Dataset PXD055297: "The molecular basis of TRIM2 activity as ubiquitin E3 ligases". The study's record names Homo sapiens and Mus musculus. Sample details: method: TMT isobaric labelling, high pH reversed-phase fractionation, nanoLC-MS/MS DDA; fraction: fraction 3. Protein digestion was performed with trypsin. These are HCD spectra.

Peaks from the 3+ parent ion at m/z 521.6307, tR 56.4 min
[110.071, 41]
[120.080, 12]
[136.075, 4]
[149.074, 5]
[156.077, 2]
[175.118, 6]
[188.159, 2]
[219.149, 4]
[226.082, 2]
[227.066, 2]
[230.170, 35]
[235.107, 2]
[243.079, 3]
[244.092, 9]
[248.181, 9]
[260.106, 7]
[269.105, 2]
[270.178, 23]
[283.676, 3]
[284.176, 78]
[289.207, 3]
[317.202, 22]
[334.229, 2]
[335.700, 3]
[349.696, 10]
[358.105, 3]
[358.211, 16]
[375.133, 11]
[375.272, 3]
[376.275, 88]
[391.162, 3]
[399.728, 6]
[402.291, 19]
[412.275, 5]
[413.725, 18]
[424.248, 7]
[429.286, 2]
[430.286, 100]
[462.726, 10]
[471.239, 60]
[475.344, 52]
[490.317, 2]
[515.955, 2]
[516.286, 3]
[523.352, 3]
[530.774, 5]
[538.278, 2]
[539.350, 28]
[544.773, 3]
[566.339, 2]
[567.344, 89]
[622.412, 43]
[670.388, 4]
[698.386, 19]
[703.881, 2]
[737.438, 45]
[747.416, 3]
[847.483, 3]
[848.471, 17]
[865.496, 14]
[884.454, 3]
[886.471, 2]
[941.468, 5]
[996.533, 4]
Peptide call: (tmt)-SLHMQDFVK(tmt), very strong, 99%
PTMs: a TMT 6/10/11-plex tag on the N-terminus and a TMT 6/10/11-plex tag on K9; Molecular formula: C65[13C]8H117N15[15N]2O18S; Theoretical neutral mass: 1561.8692 Da; Precursor error: +0.7 ppm; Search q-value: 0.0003; Peptide ends: one end was not made by the enzyme; Residues whose order the peaks leave open: none
Fragment annotation:
  376.28 y1+
  475.34 y2+
  622.41 y3+
  737.44 y4+
  865.50 y5+
  996.53 y6+
  317.20 b1+
  430.29 b2+
  567.34 b3+
  284.18 b3++
  698.39 b4+
  349.70 b4++
  413.73 b5++
  941.47 b6+
  471.24 b6++
  544.77 b7++
  847.48 y5-H2O+
  848.47 y5-NH3+
  424.25 y5-H2O++
  412.28 b2-H2O+
  462.73 b6-NH3++
  289.21 a1+
  402.29 a2+
  539.35 a3+
  670.39 a4+
  515.96 precursor-NH3+++
  244.09 int QD
  260.11 int MQ
  269.11 int HM
  375.13 int MQD
  391.16 int QDF
  110.07 immonium H
  120.08 immonium F
  230.17 whole tag
  516.29 precursor-NH3+++ isotope